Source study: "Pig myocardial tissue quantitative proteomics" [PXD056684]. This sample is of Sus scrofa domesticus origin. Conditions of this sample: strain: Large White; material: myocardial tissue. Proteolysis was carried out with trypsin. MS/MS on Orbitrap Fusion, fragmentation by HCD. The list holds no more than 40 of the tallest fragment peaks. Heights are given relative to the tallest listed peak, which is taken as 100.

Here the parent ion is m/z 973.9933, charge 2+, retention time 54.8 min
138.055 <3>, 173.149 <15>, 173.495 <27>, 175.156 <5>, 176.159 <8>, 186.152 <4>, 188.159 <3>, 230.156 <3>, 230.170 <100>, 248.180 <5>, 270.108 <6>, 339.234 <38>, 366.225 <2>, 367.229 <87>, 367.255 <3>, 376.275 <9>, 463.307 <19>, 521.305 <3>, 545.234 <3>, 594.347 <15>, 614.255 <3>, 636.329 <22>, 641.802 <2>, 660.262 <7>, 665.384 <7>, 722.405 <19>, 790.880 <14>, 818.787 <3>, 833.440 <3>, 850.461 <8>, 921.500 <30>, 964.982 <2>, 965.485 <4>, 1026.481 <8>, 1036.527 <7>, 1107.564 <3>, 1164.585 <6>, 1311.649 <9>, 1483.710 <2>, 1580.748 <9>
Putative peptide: (tmt)-HPGDFGADAQGAMSK(tmt) (prob. 99%)
Modifications: a TMT 6/10/11-plex tag on the N-terminus and a TMT 6/10/11-plex tag on K15
Intensity explained: 83%
Measured neutral mass: 1945.972 Da
Order not fixed by the main ion series: none
What each peak is:
| m/z | ion |
|---|---|
| 230.170 | tag ion |
| 367.229 | b1 |
| 339.234 | a1 |
| 921.500 | y7 |
| 636.329 | b4 |
| 463.307 | y2 |
| 722.405 | y5 |
| 594.347 | y3 |
| 790.880 | y14 2+ |
| 376.275 | y1 |
| 1580.748 | y14 |
| 1311.649 | y11 |
| 1026.481 | b8 |
| 850.461 | y6 |
| 665.384 | y4 |
| 1036.527 | y8 |
| 270.108 | int. PGD |
| 1164.585 | y10 |
| 965.485 | precursor-NH3 2+ |
| 833.440 | y6-NH3 |
| 1107.564 | y9 |
| 545.234 | int. PGDFGA |
| 521.305 | b3 |
| 964.982 | precursor-H2O 2+ |
| 1483.710 | y13 |
| 641.802 | b11 2+ |